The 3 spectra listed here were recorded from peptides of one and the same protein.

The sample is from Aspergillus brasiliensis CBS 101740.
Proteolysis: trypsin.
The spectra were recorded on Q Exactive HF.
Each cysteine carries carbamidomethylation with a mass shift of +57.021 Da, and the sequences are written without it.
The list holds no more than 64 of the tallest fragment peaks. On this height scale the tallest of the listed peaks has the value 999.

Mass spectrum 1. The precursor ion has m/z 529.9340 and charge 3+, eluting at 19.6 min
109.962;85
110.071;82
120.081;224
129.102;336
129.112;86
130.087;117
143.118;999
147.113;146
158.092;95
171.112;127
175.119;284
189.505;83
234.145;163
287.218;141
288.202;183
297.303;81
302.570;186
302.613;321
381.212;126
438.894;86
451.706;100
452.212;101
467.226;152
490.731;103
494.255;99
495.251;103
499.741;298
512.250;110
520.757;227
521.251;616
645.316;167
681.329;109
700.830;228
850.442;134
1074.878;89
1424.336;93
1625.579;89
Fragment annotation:
  110.071 immonium H
  120.081 immonium F
  129.102 y1-H2O
  130.087 y1-NH3
  143.118 a2
  147.113 y1
  171.112 b2
  234.145 y2
  381.212 y3
  494.255 y9^2+
  495.251 y4
  645.316 y13^2+
  700.830 y14-NH3^2+
  850.442 y8
Sequence: GIQGGTSHGLGQNFSK - 99%

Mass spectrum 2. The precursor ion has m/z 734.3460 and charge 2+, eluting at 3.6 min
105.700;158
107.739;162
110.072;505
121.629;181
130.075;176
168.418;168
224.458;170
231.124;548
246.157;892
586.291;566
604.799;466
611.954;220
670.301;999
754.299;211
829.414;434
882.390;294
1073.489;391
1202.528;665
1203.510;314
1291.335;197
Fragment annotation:
  110.072 immonium H
  246.157 y2
  586.291 y5
  670.301 y12^2+
  829.414 y8
  882.390 b8
  1073.489 y10
  1202.528 y11
Sequence: KHEEDSGVPQDAR - 99%

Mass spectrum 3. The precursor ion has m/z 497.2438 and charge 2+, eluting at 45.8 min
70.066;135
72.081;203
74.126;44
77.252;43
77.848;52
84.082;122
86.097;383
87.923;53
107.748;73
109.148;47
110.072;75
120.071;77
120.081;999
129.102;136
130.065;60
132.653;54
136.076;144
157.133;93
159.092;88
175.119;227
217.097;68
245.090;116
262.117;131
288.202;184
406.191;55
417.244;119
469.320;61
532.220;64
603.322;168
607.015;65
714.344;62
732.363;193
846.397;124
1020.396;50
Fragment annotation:
  86.097 immonium L/I
  120.081 immonium F
  159.092 immonium W
  175.119 y1
  245.090 b2-NH3
  262.117 b2
  288.202 y2
  417.244 y3
  603.322 y4
  714.344 y5-H2O
  732.363 y5
  846.397 y6
Sequence: FNEWELR - 99%

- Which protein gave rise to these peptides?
  proline--tRNA ligase (ASPBRDRAFT_187593, A0A1L9U5D7).

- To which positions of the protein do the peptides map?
  GIQGGTSHGLGQNFSK (309-324), FNEWELR (434-440), KHEEDSGVPQDAR (546-558).

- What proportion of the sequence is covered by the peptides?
  That is 36 of 603 residues, so 6%.